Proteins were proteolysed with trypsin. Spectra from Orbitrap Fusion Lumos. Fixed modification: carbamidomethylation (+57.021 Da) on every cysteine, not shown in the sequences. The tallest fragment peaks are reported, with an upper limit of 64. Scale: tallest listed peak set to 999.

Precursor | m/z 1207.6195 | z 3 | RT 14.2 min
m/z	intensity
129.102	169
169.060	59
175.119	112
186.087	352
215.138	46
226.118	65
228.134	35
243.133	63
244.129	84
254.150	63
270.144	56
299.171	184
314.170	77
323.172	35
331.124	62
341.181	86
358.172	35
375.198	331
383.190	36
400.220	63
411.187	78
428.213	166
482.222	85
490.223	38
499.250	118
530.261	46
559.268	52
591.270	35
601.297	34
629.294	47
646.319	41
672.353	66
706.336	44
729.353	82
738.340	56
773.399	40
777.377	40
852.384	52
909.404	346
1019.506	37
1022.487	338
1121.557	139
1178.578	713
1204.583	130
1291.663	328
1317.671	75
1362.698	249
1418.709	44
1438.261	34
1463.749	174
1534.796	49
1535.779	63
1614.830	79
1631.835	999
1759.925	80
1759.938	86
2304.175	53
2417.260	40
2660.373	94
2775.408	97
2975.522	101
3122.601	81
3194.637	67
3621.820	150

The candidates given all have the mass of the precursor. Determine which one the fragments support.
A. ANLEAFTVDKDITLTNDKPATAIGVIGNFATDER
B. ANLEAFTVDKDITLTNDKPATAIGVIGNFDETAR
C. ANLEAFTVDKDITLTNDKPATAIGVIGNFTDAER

C, i.e. ANLEAFTVDKDITLTNDKPATAIGVIGNFTDAER. Series b and y, matched ions: 28 for A, 28 for B and 30 for C.

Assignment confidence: 0.99
Annotated peaks: 175.119 is y1, 375.198 is y3, 490.223 is y4, 591.270 is y5, 738.340 is y6, 852.384 is y7, 909.404 is y8, 1022.487 is y9, 1121.557 is y10, 1178.578 is y11, 1291.663 is y12, 1362.698 is y13, 1463.749 is y14, 1534.796 is y15, 1631.835 is y16, 1759.938 is y17, 2304.175 is y22, 2417.260 is y23, 2660.373 is y25, 2775.408 is y26, 2975.522 is y28, 3122.601 is y29, 186.087 is b2, 299.171 is b3, 428.213 is b4, 499.250 is b5, 646.319 is b6, 1204.583 is b11, 1317.671 is b12, 1418.709 is b13, 358.172 is y3-NH3, 169.060 is b2-NH3, 411.187 is b4-NH3, 482.222 is b5-NH3, 629.294 is b6-NH3, 729.353 is b7-H2O, 1614.830 is b15-H2O, 400.220 is a4, 215.138 is internal IT, 228.134 is internal NL, 243.133 is internal LE, 244.129 is internal DK, 270.144 is internal PAT, 314.170 is internal LEA, 331.124 is internal TND, 341.181 is internal DKP